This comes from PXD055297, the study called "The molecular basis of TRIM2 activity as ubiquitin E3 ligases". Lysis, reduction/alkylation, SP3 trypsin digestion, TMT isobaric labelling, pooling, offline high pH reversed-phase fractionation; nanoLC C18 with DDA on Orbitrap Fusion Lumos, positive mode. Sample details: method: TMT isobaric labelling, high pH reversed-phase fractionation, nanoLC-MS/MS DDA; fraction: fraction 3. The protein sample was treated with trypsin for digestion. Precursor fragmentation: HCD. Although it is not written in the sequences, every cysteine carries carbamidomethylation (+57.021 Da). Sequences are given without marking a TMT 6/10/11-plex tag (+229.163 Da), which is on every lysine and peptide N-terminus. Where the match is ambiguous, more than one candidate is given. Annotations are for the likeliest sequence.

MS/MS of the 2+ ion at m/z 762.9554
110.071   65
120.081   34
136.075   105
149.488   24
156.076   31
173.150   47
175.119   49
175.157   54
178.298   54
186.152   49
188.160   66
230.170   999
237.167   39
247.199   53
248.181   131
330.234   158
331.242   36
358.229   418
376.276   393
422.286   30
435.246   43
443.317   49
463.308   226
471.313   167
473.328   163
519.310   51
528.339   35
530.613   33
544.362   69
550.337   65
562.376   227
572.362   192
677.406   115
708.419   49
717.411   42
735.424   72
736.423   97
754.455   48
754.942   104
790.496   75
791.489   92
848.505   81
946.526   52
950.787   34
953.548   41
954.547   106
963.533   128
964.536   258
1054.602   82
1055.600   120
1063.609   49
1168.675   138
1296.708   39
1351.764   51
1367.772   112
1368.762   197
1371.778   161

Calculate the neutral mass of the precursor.
In daltons, 1523.896, from (m/z − 1.00728) × 2.

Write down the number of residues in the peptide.
It has 9 residues.

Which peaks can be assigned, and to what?
imm. Y 136.075, tag ion 230.170, a1 330.234, b1 358.229, y1 376.276, a2 443.317, y2 463.308, b2 471.313, a3 544.362, y3 562.376, b3 572.362, y4 677.406, b4-H2O 717.411, b4 735.424, y5 790.496, b5 848.505, y6 953.548, b6 963.533, y7 1054.602

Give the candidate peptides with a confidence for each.
QLTYLDVSK
Confidence: 99%